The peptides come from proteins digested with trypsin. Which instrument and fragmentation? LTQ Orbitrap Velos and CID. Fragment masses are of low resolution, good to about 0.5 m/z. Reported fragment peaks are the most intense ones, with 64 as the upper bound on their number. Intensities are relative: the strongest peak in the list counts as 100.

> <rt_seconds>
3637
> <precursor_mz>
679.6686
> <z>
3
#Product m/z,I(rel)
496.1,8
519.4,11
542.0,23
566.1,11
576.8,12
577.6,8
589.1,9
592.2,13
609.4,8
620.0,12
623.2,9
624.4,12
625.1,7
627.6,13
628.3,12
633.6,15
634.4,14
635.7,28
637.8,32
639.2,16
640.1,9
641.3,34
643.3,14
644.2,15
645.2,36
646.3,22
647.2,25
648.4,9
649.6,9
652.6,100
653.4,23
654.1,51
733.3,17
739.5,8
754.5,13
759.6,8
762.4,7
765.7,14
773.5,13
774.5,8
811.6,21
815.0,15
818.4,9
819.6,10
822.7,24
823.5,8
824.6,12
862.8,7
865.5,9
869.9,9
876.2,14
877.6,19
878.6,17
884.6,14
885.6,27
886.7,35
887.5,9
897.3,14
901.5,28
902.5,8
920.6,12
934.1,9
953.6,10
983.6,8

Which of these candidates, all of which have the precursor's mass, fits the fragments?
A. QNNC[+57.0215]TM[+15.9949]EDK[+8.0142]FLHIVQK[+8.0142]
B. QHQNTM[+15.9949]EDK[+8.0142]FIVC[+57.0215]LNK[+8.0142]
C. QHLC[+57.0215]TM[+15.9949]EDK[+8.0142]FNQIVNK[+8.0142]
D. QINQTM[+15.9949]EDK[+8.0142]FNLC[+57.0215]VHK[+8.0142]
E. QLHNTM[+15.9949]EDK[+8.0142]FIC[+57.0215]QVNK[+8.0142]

(B)
Series b and y, matched ions: 3 for A, 12 for B, 4 for C, 3 for D and 5 for E.

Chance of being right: 99%
Fragment matches:
519.4 → y8 2+
576.8 → y9 2+
641.3 → y5
754.5 → y6
822.7 → y13 2+
886.7 → y14 2+
901.5 → y7
902.5 → y7 M+1